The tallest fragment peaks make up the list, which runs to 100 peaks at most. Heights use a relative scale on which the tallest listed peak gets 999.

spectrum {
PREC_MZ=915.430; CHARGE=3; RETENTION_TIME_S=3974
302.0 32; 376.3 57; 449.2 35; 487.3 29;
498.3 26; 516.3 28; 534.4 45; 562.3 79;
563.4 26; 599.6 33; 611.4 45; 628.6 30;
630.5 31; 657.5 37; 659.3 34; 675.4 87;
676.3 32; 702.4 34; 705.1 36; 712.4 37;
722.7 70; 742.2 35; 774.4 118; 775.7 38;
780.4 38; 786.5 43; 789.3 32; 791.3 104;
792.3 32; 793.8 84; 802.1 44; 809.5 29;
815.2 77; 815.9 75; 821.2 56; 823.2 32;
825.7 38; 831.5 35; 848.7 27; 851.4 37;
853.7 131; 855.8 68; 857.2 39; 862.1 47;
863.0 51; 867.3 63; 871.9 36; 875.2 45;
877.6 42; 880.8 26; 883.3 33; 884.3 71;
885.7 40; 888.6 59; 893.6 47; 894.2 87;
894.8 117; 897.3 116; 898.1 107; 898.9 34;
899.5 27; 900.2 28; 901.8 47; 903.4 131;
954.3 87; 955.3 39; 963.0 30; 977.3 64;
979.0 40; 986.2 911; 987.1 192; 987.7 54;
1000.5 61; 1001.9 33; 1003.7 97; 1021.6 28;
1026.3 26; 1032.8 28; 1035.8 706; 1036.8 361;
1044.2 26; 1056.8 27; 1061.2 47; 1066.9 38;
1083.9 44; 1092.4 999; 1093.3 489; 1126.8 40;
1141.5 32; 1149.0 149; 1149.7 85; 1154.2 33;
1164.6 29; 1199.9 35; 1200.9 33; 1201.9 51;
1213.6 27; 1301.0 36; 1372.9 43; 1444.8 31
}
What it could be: {"DADM[Oxidation]ILVM[Oxidation]NEGDIVEQGNHEELLK": 0.90}
Molecular formula: C114H186N30O44S2; Theoretical neutral mass: 2743.2681 Da; Backbone bonds with an ion: 7 of 23; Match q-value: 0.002; Measured neutral mass: 2743.268 Da; Residues whose order the peaks leave open: D1-A2, D3-M4, M8-E10, G11-D12, I13-K24
Ions assigned: 449.2: b4, 562.3: b5, 563.4: b5 13C, 675.4: b6, 676.3: b6 13C, 705.1: y12^2, 774.4: b7, 791.3: y14^2, 853.7: y22^3, 894.8: b16-H2O^2, 903.4: b16^2 or b8-H2O, 986.2: y17^2, 1035.8: y18^2, 1092.4: y19^2, 1149.0: y20^2, 1164.6: b10

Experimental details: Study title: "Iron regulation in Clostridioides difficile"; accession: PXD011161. This one is from Clostridioides difficile 050-P50-2011. Experimental condition: material: cells (cytoplasmic proteome); genotype: wild type; treatment: high iron; dose: 15 µM iron; time: exponential growth phase; medium: Clostridium difficile minimal medium (CDMM). Digestion: trypsin. Peptides were fragmented with CID and the spectra were recorded on LTQ Orbitrap Elite. Expect fragment mass errors of up to 0.5 m/z.